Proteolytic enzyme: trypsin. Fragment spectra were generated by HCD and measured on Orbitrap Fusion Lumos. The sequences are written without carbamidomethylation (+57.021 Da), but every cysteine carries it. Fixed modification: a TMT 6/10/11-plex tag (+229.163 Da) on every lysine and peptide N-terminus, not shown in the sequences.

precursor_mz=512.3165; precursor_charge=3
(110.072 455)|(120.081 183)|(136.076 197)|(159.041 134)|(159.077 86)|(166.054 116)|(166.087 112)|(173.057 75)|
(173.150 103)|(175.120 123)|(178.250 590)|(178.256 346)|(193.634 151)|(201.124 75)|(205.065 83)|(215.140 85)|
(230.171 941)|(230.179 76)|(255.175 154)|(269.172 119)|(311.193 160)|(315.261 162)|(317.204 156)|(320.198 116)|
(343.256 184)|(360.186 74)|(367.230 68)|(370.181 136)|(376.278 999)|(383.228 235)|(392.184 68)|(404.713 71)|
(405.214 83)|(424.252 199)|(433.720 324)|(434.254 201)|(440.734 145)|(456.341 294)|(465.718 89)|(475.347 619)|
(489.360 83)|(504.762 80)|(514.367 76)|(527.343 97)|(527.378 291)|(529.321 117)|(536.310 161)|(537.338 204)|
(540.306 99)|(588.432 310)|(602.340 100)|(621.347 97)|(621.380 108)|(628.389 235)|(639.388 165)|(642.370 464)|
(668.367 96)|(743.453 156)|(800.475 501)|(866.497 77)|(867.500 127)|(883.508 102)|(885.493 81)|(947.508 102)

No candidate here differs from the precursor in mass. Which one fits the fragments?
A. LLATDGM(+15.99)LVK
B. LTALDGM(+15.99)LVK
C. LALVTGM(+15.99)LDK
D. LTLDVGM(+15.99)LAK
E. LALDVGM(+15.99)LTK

A. How many b and y ions does each candidate match? 10 for A, 7 for B, 3 for C, 2 for D and 3 for E.

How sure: 99%
Labelled peaks: y1 at 376.278; whole tag at 230.171; y2 at 475.347; b6 at 800.475; y3 at 588.432; b2 at 456.341; b3 at 527.378; b1 at 343.256; a1 at 315.261; b5 at 743.453; b7 at 947.508; b7-CH4SO at 883.508; y8^2+ at 540.306